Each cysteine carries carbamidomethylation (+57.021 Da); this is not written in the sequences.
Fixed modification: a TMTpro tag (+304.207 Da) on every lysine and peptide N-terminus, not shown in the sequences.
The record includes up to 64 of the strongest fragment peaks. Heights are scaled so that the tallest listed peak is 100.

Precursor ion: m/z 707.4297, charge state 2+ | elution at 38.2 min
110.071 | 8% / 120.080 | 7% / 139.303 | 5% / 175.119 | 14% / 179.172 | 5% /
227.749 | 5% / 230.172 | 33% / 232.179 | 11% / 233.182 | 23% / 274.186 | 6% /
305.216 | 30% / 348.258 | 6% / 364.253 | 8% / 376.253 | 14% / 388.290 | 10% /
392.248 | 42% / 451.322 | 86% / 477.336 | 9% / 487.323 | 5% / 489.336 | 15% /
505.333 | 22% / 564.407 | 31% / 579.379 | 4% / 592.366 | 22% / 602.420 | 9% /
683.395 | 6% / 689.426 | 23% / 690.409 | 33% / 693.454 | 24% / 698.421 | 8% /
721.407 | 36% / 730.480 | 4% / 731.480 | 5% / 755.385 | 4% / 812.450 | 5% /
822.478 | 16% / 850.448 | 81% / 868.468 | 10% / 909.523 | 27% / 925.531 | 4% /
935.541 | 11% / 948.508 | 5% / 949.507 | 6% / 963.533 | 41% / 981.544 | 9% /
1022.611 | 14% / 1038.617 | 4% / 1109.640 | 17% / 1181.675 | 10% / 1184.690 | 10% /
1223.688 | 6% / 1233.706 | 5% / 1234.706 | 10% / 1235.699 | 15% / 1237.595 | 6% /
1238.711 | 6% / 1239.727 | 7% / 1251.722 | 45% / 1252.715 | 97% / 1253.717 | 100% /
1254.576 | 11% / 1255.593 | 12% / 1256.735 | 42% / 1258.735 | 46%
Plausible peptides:
1. SLSEEIK (prob. 65%)
2. SLSEELK (prob. 25%)
I/L variants: identical fragment masses.
Precursor neutral mass: 1412.845 Da
Fragment assignments (top candidate): {"451.322": "y1", "850.448": "b5", "392.248": "b1", "963.533": "b6", "721.407": "b4", "564.407": "y2", "305.216": "cleaved tag", "909.523": "y5", "693.454": "y3", "505.333": "b2", "592.366": "b3", "1022.611": "y6", "935.541": "a6", "477.336": "a2", "364.253": "a1", "698.421": "prec-H2O^2", "487.323": "b2-H2O"}

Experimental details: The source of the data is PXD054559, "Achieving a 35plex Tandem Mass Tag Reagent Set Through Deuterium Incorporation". Species: Homo sapiens. Sample conditions: material: cells. Proteolysis was carried out with trypsin. Peptide fragmentation: HCD.